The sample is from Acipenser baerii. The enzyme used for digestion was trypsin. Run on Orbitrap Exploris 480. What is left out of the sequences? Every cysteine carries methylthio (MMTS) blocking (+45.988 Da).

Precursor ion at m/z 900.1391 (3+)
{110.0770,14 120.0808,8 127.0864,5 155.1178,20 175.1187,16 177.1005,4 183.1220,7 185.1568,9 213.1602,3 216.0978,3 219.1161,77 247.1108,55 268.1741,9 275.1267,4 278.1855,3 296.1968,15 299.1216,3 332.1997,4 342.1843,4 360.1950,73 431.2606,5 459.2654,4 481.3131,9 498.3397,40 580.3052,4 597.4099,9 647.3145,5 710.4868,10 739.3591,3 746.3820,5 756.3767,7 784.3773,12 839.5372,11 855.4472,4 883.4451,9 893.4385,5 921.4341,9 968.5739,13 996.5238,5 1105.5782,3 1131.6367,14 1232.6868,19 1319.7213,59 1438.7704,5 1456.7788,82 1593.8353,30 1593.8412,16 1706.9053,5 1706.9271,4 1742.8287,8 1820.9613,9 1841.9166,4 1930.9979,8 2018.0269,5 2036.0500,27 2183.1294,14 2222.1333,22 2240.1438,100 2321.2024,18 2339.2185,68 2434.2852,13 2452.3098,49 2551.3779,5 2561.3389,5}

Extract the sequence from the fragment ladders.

A neutral mass of 2697.395 Da follows from the precursor at m/z 900.1391 with charge 3+.

The y series goes from the C-terminus, and its starting value is water plus a proton (19.018):
y1 175.1187: +156.1009 = R
y? 498.3397: +323.2210 = an unresolved gap
y? 597.4099: +99.0702 = V
y? 710.4868: +113.0769 = L/I
y? 839.5372: +129.0504 = E
y? 968.5739: +129.0367 = E
y? 1131.6367: +163.0628 = Y
y? 1232.6868: +101.0501 = T
y? 1319.7213: +87.0345 = S
y? 1456.7788: +137.0575 = H
y? 1593.8412: +137.0624 = H
y? 1706.9271: +113.0859 = L/I
y? 1820.9613: +114.0342 = N
y? 2036.0500: +215.0887 = possibly N + T, or Q + S (order not shown)
y? 2183.1294: +147.0794 = F
y? 2240.1438: +57.0144 = G
y? 2339.2185: +99.0747 = V
y? 2452.3098: +113.0913 = L/I
y? 2551.3779: +99.0681 = V
The gap from the last y ion to the whole peptide (MH+) is 147.02, which corresponds to M(+15.99)

From a start of one proton (1.007), the b ions read from the N-terminal end:
b2 247.1108: +246.1035 = possibly M(+15.99) + V (order not shown)
b3 360.1950: +113.0842 = L/I
b4 459.2654: +99.0704 = V
b? 1105.5782: +646.3128 = an unresolved gap

Combined: M[Oxidation]VLVGF<215.0887>NLHHSTYEELV<323.2210>R. These steps give only the mass of each gap. I and L are not distinguished.

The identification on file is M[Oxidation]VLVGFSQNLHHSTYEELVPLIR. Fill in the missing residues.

The gap of 215.0887 is SQ, calculated 215.091.
The gap of 323.2210 is PLI, calculated 323.221.
Whole peptide: calculated 2697.395 Da, measured 2697.395.

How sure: 99%
Marked peaks: y1 at 175.12; y4 at 498.34; y5 at 597.41; y6 at 710.49; y7 at 839.54; y8 at 968.57; y9 at 1131.64; y10 at 1232.69; y11 at 1319.72; y12 at 1456.78; y13 at 1593.84; y14 at 1706.93; y15 at 1820.96; y17 at 2036.05; y18 at 2183.13; y19 at 2240.14; y20 at 2339.22; y21 at 2452.31; y22 at 2551.38; b2 at 247.11; b3 at 360.20; b4 at 459.27; b10 at 1105.58; b14^2+ at 784.38; y4-17 at 481.31; y12-18 at 1438.77; y16-18 at 1931.00; y17-18 at 2018.03; y19-18 at 2222.13; y20-18 at 2321.20; y21-18 at 2434.29; b3-64 at 296.20; b3-18 at 342.18; b16-18^2+ at 921.43; a2 at 219.12; a3 at 332.20; int VL at 213.16; int SQ at 216.10; int HH at 275.13; imm. F at 120.08